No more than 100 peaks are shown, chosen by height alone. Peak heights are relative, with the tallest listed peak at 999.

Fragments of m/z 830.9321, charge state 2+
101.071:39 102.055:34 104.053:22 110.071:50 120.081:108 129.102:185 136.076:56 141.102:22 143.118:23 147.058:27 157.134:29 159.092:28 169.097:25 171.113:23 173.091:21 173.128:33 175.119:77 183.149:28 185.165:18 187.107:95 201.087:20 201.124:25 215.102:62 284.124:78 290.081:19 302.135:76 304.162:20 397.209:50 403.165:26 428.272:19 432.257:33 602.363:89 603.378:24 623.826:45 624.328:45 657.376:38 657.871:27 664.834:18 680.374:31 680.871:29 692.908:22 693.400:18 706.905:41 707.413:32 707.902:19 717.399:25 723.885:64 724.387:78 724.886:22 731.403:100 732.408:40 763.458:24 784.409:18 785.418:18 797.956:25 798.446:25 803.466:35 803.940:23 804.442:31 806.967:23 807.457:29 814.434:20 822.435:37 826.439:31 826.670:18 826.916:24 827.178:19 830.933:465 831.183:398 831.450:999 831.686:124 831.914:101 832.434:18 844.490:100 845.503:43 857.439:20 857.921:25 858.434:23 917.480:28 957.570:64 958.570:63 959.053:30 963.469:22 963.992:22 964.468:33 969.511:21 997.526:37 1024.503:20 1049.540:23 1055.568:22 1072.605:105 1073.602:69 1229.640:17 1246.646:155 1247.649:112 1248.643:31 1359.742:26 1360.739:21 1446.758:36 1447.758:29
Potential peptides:
1. DVSLC(pam)DLLEGLKER (prob. 90%)
PTMs: propionamide on C5
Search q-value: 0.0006
Protein: Biosynthetic arginine decarboxylase (speA, B2UM33)
Protein positions: 55-68
Measured neutral mass: 1659.850 Da
Order taken from the database: D1-V2, G10-L11
Peak labels:
- imm E, 102.06
- int GL-CO, 143.12
- int GL, 171.11
- int SL-CO, 173.13
- y(1), 175.12
- a(2), 187.11
- int SL, 201.12
- b(2), 215.10
- b(3)-H2O, 284.12
- int C(pam)D, 290.08
- b(3), 302.14
- y(2), 304.16
- b(4)-H2O, 397.21
- int LC(pam)D, 403.17
- y(3), 432.26
- y(5), 602.36
- y(10)^2, 623.83
- y(10)^2 M+1, 624.33
- y(11)^2, 680.37
- y(11)^2 M+1, 680.87
- y(12)^2, 723.89
- y(12)^2 M+1, 724.39
- y(12)^2 M+2, 724.89
- y(6), 731.40
- y(6) M+1, 732.41
- prec^2, 830.93
- y(7), 844.49
- y(8), 957.57
- y(8) M+1, 958.57
- y(9)-NH3, 1055.57
- y(9), 1072.61
- y(9) M+1, 1073.60
- y(10), 1246.65
- y(10) M+1, 1247.65
- y(10) M+2, 1248.64
- y(11), 1359.74
- y(11) M+1, 1360.74
- y(12), 1446.76
- y(12) M+1, 1447.76

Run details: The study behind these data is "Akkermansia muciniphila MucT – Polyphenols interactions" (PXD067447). Taxon: Akkermansia muciniphila ATCC BAA-835. Digestion of the proteins employed trypsin. Run on Orbitrap Exploris 480, fragmented with HCD.